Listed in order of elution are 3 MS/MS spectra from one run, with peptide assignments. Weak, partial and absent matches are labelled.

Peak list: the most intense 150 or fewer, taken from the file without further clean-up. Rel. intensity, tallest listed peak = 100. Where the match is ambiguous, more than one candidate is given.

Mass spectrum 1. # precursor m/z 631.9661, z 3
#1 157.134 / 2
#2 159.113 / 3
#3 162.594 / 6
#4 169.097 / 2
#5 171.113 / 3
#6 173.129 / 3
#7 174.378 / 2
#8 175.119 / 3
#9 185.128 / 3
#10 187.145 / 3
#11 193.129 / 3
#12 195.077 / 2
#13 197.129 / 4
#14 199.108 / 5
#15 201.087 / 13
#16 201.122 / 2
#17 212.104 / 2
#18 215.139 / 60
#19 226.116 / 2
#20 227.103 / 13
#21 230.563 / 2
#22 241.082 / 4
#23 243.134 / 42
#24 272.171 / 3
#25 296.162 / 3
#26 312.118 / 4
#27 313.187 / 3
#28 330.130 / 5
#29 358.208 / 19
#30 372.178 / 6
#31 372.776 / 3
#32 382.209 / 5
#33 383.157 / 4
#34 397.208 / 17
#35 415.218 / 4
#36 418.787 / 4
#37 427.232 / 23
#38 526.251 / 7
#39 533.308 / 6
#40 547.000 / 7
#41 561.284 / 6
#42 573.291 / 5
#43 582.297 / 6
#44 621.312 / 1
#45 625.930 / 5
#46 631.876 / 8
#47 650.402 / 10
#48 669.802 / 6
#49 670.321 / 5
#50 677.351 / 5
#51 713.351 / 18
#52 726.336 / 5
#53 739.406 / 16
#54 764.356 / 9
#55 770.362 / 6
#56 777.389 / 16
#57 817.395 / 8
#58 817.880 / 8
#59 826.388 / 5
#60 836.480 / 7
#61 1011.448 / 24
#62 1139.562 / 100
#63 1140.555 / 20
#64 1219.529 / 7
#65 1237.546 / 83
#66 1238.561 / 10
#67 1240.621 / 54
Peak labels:
| m/z | ion |
|---|---|
| 358.208 | y3+ +PNK |
| 1011.448 | y9+ |
| 1237.546 | y11+ +PE |
| 669.802 | y12++ +T |
| 726.336 | y13++ +L |
| 826.388 | y15++ +EA |
| 243.134 | b2+ +IE |
| 372.178 | b3+ +E |
| 427.232 | y4-H3PO4+ |
| 739.406 | y7-H3PO4+ |
| 1139.562 | y11-H3PO4+ |
| 1219.529 | y11-H2O+ |
| 1240.621 | y12-H3PO4+ |
| 677.351 | y13-H3PO4++ |
| 777.389 | y15-H3PO4++ |
| 817.880 | y15-NH3++ |
| 215.139 | a2+ |
| 157.134 | int. AL-CO |
| 171.113 | int. TP-CO |
| 185.128 | int. AL |
| 199.108 | int. TP |
| 201.087 | int. EA |
| 212.104 | int. PN |
| 227.103 | int. PE |
| 312.118 | int. EEA-H2O |
| 313.187 | int. PSK |
| 330.130 | int. EEA |
| 415.218 | int. EALT |
Shortlist: {"IEEALTPESSPSKS[Phospho]PNK": "fairly confident"}
Theoretical neutral mass: 1892.8769 Da
Precursor error: -0.2 ppm
Bonds covered: 7 of 16

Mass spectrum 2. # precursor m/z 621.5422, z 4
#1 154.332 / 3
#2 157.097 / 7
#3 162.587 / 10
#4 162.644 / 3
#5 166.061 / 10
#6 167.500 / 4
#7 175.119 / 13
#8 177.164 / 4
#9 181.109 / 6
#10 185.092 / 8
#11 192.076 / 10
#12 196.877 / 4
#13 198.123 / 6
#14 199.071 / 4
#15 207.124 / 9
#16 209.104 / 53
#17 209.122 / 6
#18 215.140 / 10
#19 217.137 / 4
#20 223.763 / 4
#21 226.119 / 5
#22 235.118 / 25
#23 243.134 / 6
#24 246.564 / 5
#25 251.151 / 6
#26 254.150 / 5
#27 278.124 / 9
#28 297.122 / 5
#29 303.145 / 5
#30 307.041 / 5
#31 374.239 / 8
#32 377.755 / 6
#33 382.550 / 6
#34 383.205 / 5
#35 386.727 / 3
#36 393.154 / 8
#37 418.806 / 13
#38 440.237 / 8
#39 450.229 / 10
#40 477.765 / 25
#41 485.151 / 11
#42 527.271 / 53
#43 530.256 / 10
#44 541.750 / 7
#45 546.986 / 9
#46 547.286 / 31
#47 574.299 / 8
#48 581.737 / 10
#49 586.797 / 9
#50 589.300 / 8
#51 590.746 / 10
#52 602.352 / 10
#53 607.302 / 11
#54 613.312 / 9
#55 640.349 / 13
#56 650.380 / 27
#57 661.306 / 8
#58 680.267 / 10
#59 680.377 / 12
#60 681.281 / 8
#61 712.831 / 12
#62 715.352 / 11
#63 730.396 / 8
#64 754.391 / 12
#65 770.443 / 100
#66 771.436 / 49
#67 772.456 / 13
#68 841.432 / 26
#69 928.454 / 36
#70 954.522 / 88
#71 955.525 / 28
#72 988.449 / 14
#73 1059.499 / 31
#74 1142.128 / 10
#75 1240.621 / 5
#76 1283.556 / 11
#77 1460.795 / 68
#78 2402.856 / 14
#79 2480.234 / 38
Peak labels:
| m/z | ion |
|---|---|
| 175.119 | y1+ +R |
| 440.237 | y3+ +HQ |
| 527.271 | y4+ +S |
| 640.349 | y5+ +L |
| 754.391 | y6+ +N |
| 841.432 | y7+ +S |
| 928.454 | y8+ +S |
| 1059.499 | y9+ +M |
| 530.256 | y9++ |
| 586.797 | y10++ +L |
| 243.134 | b2+ +LE |
| 712.831 | b12++ |
| 590.746 | b10-H2O++ |
| 607.302 | b11-H3PO4++ |
| 215.140 | a2+ |
Shortlist: {"LESRHSFS[Phospho]SSLLMSSNLSHQR": "doubtful", "LESRHSFSS[Phospho]SLLMSSNLSHQR": "doubtful", "LESRHS[Phospho]FSSSLLMSSNLSHQR": "doubtful", "LESRHSFSSS[Phospho]LLMSSNLSHQR": "doubtful"}
These differ only in where the modification sits.

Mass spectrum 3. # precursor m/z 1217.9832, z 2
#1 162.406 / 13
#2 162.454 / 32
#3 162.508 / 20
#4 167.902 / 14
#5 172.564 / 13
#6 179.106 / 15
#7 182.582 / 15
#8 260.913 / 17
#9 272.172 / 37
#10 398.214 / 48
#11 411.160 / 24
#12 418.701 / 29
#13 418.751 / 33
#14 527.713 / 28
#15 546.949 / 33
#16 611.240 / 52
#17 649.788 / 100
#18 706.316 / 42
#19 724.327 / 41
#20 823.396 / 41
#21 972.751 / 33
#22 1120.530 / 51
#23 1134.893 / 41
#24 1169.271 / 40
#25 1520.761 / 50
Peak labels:
| m/z | ion |
|---|---|
| 272.172 | y2+ +PR |
| 411.160 | b4+ |
| 611.240 | b6+ +AE |
| 724.327 | b7+ +I |
| 823.396 | b8+ +V |
| 398.214 | y4-H3PO4+ |
| 706.316 | b7-H2O+ |
Shortlist: {"TDHGAEIVYQSPDIS[Phospho]MDGS[Phospho]PR": "tentative", "TDHGAEIVYQS[Phospho]PDISMDGS[Phospho]PR": "doubtful", "TDHGAEIVY[Phospho]QSPDISMDGS[Phospho]PR": "doubtful"}
These differ only in where the modification sits.

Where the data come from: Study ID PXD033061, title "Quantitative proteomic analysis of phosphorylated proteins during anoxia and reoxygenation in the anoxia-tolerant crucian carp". Sample: Carassius carassius. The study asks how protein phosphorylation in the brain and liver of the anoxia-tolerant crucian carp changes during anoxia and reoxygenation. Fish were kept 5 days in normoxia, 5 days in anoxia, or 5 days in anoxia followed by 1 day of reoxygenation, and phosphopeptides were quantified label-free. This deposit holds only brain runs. Sample conditions: material: brain; extract: phosphopeptides (TiO2 enrichment). Proteolysis: trypsin. Spectra from Q Exactive.